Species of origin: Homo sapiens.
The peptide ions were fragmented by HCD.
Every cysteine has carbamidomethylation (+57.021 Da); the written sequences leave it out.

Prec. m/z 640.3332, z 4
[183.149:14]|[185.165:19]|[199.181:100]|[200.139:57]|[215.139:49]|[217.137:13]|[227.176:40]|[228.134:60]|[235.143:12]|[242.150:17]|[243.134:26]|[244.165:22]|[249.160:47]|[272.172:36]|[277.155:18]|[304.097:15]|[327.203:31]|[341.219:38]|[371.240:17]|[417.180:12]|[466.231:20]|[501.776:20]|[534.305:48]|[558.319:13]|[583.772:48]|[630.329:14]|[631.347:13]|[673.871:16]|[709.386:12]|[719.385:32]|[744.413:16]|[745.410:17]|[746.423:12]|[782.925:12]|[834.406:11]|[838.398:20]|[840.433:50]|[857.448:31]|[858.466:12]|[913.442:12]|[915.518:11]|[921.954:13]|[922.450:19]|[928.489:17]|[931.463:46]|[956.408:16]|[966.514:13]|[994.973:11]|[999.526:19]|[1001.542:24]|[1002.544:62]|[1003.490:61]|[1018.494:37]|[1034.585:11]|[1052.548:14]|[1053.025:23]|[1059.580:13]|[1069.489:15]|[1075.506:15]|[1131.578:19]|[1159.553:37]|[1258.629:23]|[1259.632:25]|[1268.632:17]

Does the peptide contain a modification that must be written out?
No, nothing to report.

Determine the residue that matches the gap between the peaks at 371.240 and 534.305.
For a gap of 163.065, the match is tyrosine (Y), with residue mass 163.063.

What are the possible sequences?
LLNLVYETTDKHLSPDGQYVPR
Confidence: 0.99

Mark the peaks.
mz,ion
199.18,a2
227.18,b2
272.17,y2
327.20,internal-NLV
341.22,b3
371.24,y3
466.23,y8^2
534.31,y4
719.39,y6
834.41,y7
921.95,y16^2
922.45,y16^2 13C
931.46,y8
994.97,y17-NH3^2
1003.49,y17^2
1018.49,y9
1053.03,y18^2
1131.58,y10
1268.63,y11

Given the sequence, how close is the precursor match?
Since the calculated m/z is 640.3367, the error works out to -5.4 ppm.